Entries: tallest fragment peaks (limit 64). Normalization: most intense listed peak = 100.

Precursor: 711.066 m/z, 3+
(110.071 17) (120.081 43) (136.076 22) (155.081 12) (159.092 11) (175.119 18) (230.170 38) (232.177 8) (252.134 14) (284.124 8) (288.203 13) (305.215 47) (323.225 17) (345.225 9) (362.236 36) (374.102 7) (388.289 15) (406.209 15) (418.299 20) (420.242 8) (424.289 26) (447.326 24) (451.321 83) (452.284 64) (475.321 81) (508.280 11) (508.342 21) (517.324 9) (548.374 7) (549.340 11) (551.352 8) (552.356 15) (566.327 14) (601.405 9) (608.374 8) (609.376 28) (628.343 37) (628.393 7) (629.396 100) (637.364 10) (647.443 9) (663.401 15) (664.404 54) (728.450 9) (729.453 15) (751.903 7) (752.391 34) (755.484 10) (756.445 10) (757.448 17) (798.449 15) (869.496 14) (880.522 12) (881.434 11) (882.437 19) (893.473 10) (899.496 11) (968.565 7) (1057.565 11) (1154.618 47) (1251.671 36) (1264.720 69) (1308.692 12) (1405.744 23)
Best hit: (+304.21)-GIPGPPGPPGTTGLPGELGR [99%]
Modifications: a TMTpro tag on the N-terminus
Molecular formula: C89[13C]7H156N24[15N]2O28
Explained intensity: 40%
Bond coverage: 13 of 19
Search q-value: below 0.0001
Protein match: Collagen alpha-1(IX) chain (Col9a1, Q05722)
Location: 358-377
Neutral mass: 2130.176 Da
Order not shown by the fragments: P3-G4, G10-T11, G13-L14, P15-E17, L18-G19
Labelled peaks:
| m/z | ion |
|---|---|
| 175.119 | y1 |
| 345.225 | y3 |
| 628.343 | y6 |
| 798.449 | y8 |
| 899.496 | y9 |
| 1057.565 | y11 |
| 1154.618 | y12 |
| 1251.671 | y13 |
| 1308.692 | y14 |
| 1405.744 | y15 |
| 751.903 | y16^2+ |
| 362.236 | b1 |
| 475.321 | b2 |
| 629.396 | b4 |
| 880.522 | b7 |
| 447.326 | a2 |
| 601.405 | a4 |
| 252.134 | internal-PGP |
| 284.124 | internal-PGE |
| 406.209 | internal-PGPPG |
| 305.215 | tag ion |

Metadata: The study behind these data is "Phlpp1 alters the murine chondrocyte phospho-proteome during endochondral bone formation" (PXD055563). The sample under study is from Mus musculus. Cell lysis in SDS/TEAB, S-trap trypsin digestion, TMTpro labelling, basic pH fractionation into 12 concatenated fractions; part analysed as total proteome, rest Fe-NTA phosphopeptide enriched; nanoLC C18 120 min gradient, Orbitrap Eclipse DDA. The sample: material: chondrocytes; extract: total protein (unenriched); fraction: 05. The proteins had been digested by trypsin.